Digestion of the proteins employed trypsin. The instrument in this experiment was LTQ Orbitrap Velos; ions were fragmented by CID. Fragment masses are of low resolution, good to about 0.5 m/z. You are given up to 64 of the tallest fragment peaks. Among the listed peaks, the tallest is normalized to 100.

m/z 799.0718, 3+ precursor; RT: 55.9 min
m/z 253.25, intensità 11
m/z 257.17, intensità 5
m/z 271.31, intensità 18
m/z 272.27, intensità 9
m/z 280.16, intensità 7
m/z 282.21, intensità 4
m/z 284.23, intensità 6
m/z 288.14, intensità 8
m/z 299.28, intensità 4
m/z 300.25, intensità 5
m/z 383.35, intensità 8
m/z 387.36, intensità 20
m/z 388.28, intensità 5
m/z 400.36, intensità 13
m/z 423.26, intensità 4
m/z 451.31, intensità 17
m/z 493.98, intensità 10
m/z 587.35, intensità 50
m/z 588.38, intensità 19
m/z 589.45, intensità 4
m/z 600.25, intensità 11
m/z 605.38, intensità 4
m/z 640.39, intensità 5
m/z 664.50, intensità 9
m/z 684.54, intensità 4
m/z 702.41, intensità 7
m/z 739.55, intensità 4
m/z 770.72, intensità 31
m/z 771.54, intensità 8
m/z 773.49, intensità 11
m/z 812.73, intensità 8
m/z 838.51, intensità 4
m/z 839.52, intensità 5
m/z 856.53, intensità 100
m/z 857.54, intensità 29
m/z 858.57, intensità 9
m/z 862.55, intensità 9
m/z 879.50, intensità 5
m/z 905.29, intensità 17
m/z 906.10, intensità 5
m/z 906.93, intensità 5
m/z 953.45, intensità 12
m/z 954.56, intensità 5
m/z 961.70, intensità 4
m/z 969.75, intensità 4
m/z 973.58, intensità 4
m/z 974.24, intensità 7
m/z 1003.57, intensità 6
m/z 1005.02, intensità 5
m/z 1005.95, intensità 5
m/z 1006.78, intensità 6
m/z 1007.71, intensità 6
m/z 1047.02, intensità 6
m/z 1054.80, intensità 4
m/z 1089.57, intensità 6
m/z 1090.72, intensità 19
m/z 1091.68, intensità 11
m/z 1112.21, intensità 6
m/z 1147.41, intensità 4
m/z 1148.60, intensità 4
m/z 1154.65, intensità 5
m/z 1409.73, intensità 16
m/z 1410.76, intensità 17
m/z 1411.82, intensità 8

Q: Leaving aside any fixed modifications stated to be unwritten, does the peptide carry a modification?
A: Yes. On the peptide: acetylation on the N-terminus.

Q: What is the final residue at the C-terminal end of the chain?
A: R (arginine).

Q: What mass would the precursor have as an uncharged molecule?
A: Neutral mass = 3 × (m/z − 1.00728) = 2394.194 Da.

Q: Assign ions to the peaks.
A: 288.14 [y2] | 387.36 [y3] | 587.35 [y5] | 702.41 [y6] | 773.49 [y7] | 493.98 [y9 2+] | 770.72 [y14 2+] | 383.35 [b3] | 640.39 [b6] | 856.53 [b8] | 1003.57 [b9] | 1090.72 [b10] | 1409.73 [b13] | 905.29 [b17 2+] | 1005.02 [b19 2+] | 1054.80 [b20 2+] | 423.26 [b4-NH3] | 839.52 [b8-NH3] | 271.31 [b5 2+ or y2-NH3] | 388.28 [y3 isotope] | 588.38 [y5 isotope] | 857.54 [b8 isotope] | 1091.68 [b10 isotope] | 1410.76 [b13 isotope]

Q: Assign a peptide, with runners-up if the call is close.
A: (ac)-ALRGTVTDFSGFDGRADAEVLR 99%

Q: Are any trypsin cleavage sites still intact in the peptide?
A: 2, C-terminal to R3 and R15.